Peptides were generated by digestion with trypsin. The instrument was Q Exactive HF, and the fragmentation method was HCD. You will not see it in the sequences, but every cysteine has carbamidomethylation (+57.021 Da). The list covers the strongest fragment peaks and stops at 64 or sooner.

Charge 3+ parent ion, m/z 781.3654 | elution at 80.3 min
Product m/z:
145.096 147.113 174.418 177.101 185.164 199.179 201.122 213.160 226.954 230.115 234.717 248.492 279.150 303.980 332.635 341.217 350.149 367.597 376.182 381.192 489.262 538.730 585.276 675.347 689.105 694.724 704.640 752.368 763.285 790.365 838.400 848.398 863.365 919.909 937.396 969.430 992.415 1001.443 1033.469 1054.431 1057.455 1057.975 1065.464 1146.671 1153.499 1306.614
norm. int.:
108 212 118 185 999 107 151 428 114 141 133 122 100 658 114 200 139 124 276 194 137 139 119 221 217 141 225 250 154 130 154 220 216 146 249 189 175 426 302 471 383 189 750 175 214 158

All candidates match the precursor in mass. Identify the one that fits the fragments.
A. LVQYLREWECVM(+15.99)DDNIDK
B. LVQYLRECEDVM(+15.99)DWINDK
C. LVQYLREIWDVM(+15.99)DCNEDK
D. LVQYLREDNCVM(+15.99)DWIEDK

B
Matched ions (b and y): 8 for A, 13 for B, 7 for C and 7 for D.

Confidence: confident, 99%
Ions assigned:
* 147.113 = y1
* 185.164 = a2
* 213.160 = b2
* 341.217 = b3
* 376.182 = y3
* 489.262 = y4
* 675.347 = y5
* 790.365 = y6
* 863.365 = y13^2
* 919.909 = y14^2
* 937.396 = y7
* 992.415 = y15-H2O^2
* 1001.443 = y15^2
* 1033.469 = y16-CH4SO^2
* 1065.464 = y16^2
* 1306.614 = b10